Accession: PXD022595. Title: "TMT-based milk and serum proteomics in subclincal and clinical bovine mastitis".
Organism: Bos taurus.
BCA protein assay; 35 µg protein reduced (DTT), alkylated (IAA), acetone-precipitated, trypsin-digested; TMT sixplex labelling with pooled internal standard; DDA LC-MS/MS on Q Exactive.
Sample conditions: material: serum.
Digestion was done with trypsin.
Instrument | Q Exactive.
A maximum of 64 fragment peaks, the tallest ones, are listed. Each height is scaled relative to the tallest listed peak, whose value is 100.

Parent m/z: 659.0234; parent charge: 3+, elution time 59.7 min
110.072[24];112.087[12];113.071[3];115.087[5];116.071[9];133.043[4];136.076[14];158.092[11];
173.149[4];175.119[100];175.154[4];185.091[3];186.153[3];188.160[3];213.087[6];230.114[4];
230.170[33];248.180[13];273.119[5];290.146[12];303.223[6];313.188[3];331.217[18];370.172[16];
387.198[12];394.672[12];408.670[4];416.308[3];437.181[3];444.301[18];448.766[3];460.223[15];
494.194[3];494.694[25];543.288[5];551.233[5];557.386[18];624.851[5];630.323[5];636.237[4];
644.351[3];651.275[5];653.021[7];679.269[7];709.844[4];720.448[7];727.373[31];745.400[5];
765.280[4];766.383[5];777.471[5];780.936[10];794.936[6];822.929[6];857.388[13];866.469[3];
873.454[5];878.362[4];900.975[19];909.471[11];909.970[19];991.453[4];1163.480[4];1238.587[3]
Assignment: (+229.16)-TIIYGNNSRPSGVPDR, high
Molecular formula: C82[13C]4H140N25[15N]O27; Precursor error: -0.1 ppm; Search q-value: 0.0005; From protein: Ig lamda chain variable region (A0A6B9SBT2); Location: 49-64; Protein's organism: Bos taurus; Neutral mass: 1974.048 Da
Fragment ions:
175.12 y1
290.15 y2
387.20 y3
543.29 y5
630.32 y6
727.37 y7
709.84 y13²⁺
766.38 y14²⁺
822.93 y15²⁺
331.22 b1
444.30 b2
557.39 b3
720.45 b4
777.47 b5
624.85 b9²⁺
745.40 b12²⁺
794.94 b13²⁺
900.98 b15²⁺
158.09 y1-NH3
273.12 y2-NH3
370.17 y3-NH3
1238.59 y12-NH3
303.22 a1
416.31 a2
653.02 p-H2O³⁺
185.09 PS internal
213.09 PD internal
112.09 imm. R-NH3
136.08 imm. Y
230.17 tag ion